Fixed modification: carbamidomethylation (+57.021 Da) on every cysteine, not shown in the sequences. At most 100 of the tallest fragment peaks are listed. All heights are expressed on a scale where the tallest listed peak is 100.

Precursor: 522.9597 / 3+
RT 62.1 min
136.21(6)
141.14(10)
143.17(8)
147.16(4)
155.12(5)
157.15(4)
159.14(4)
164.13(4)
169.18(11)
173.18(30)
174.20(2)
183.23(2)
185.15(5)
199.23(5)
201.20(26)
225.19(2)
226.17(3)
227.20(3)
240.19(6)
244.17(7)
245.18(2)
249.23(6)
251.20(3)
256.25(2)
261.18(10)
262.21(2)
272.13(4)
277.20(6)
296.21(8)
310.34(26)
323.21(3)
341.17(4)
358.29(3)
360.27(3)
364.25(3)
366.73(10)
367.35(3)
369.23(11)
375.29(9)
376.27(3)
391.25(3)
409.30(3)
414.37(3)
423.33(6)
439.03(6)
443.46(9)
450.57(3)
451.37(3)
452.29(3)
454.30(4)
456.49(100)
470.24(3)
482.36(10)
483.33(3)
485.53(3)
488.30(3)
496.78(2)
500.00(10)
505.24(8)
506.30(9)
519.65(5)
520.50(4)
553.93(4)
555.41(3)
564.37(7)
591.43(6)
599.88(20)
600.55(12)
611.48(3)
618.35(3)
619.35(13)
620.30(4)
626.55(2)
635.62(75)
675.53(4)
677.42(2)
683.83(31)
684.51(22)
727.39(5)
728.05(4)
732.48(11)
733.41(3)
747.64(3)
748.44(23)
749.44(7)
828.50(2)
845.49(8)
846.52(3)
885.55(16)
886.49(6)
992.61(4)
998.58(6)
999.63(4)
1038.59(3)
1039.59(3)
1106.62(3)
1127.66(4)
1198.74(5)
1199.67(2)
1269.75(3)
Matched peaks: [(147.16, "y1 +K"), (261.18, "y2 +N"), (375.29, "y3 +N"), (748.44, "y6 +LIF"), (885.55, "y7 +H"), (443.46, "y7(2+)"), (998.58, "y8 +L"), (500.00, "y8(2+)"), (1127.66, "y9 +E"), (564.37, "y9(2+)"), (1198.74, "y10 +A"), (599.88, "y10(2+)"), (1269.75, "y11 +A"), (635.62, "y11(2+)"), (683.83, "y12(2+) +P"), (456.49, "y12(3+)"), (201.20, "b2 +LS"), (369.23, "b4 +PA"), (244.17, "y2-NH3"), (505.24, "y4-NH3"), (618.35, "y5-NH3"), (173.18, "a2"), (376.27, "y3+i"), (749.44, "y6+i"), (886.49, "y7+i"), (999.63, "y8+i"), (1199.67, "y10+i")]
Rank 1: LSPAAELHLIFNNK
Confidence: firm, 99%
Alternative assignments: nothing close
Modifications: none | Calculated mass: 1565.8566 Da | Precursor error: +0.4 ppm | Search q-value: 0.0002 | Species: Homo sapiens | Precursor neutral mass: 1565.857 Da

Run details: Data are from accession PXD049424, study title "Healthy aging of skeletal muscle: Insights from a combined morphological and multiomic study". The sample derives from Homo sapiens. The sample: material: skeletal muscle biopsy; clinical group: healthy (no neuromuscular disorder); extract: whole tissue protein lysate, tryptic digest. The protease here was trypsin. The measurements used Orbitrap Fusion Lumos as the mass spectrometer and HCD for fragmentation. Fragment m/z values are accurate only to about 0.5.